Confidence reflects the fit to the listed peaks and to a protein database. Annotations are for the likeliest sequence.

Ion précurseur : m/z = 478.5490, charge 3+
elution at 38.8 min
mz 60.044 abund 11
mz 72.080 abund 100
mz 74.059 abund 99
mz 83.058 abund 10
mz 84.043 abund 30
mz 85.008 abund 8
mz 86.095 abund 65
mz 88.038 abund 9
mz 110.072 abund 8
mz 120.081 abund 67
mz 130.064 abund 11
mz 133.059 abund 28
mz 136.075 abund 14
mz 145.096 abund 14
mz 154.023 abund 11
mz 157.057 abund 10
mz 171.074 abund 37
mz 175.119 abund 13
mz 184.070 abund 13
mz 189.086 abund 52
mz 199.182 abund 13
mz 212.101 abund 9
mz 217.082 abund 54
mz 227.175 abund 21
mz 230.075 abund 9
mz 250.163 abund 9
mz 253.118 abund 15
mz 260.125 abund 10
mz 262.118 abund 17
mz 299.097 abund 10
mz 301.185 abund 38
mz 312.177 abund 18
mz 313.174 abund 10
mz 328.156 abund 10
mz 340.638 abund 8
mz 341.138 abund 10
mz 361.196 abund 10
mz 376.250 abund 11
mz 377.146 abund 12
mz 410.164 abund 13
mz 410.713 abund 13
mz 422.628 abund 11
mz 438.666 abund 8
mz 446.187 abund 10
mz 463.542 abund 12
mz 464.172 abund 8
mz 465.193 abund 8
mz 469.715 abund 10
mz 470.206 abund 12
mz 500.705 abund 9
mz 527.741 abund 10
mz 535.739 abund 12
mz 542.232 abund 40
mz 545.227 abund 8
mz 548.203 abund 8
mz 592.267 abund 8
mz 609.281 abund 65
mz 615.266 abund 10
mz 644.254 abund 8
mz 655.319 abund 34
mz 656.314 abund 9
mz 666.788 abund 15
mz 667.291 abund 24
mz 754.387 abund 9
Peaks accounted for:
- y1, 175.119
- y2, 312.177
- y4, 542.232
- y5, 655.319
- y5++, 328.156
- y6, 754.387
- y9++, 535.739
- y10++, 609.281
- y11++, 666.788
- b2, 217.082
- y8-H2O++, 469.715
- y8-NH3++, 470.206
- a1, 74.059
- a2, 189.086
- int ND, 230.075
- int FN, 262.118
- int DFN, 377.146
- S immonium, 60.044
- V immonium, 72.080
- L/I immonium, 86.095
- D immonium, 88.038
- H immonium, 110.072
- F immonium, 120.081
Putative peptide: TDFNDSVIDDHR [99%]
Calculated monoisotopic mass: 1432.6219 Da; Backbone bonds with an ion: 8 of 11; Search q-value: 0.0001; Residues whose order the peaks leave open: N4-S6

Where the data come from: The analysed material came from Haloferax mediterranei ATCC 33500. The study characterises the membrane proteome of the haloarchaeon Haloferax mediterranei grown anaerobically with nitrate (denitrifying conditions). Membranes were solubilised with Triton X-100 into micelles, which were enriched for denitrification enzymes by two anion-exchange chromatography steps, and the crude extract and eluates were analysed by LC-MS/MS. Enzyme: trypsin. The experiment used CID for fragmentation.